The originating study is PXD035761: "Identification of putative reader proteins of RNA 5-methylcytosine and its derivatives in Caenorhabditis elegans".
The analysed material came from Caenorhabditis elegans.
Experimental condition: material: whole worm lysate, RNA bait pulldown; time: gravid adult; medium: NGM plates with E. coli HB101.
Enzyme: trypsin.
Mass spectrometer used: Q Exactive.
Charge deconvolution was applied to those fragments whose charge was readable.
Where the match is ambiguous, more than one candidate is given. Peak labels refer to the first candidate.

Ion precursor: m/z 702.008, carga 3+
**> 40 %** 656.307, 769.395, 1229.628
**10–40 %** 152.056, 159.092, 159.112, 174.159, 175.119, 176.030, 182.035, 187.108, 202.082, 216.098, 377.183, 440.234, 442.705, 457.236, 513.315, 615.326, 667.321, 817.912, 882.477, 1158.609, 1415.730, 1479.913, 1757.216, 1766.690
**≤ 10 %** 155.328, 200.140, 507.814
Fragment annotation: 159.11 (a2); 175.12 (y1); 187.11 (b2); 202.08 (SN internal); 440.23 (y3); 615.33 (y10 2+); 656.31 (y5); 769.40 (y6); 882.48 (y7); 1229.63 (y10); 1415.73 (y12)
Best candidate: VSNEQMSVAEFLISEHQR (high)
Modifications: none | Elemental formula: C89H142N26O31S | Theoretical neutral mass: 2103.0055 Da | Matched intensity: 61% | Species: Caenorhabditis elegans | Neutral mass: 2103.002 Da